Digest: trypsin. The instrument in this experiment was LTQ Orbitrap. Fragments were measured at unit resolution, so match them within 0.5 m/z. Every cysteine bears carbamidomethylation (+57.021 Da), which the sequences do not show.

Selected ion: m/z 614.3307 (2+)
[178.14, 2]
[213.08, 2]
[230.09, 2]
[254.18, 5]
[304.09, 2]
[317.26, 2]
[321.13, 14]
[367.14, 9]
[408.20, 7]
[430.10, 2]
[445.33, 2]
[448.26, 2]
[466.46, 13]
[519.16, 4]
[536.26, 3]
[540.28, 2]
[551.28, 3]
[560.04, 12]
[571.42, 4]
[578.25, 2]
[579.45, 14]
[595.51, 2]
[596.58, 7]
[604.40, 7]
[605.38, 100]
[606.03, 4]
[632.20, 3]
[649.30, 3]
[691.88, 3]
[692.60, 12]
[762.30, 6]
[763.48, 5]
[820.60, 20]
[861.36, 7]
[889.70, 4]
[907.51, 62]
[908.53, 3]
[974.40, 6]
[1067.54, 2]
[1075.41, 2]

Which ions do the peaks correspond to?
[(254.18, "y2"), (321.13, "b2"), (367.14, "y3"), (408.20, "b3"), (466.46, "y4"), (536.26, "b5"), (579.45, "y5"), (605.38, "p-H2O++"), (649.30, "b6"), (692.60, "y6"), (762.30, "b7"), (820.60, "y8"), (861.36, "b8"), (889.70, "y9-H2O"), (907.51, "y9"), (908.53, "y9 isotope"), (974.40, "b9"), (1067.54, "y10"), (1075.41, "b10")]

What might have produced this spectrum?
CCSGAIIVLTK[Label:13C(6)], probability 0.99

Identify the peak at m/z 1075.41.
m/z: 1075.41 | Ion: b10 | Description: the first 10 residues (CCSGAIIVLT), charge 1+

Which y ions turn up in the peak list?
y2, y3, y4, y5, y6, y8, y9 and y10.

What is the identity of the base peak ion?
The ion observed at m/z 605.38 is p-H2O++. It represents the whole peptide after loss of water.

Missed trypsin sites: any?
Zero missed sites.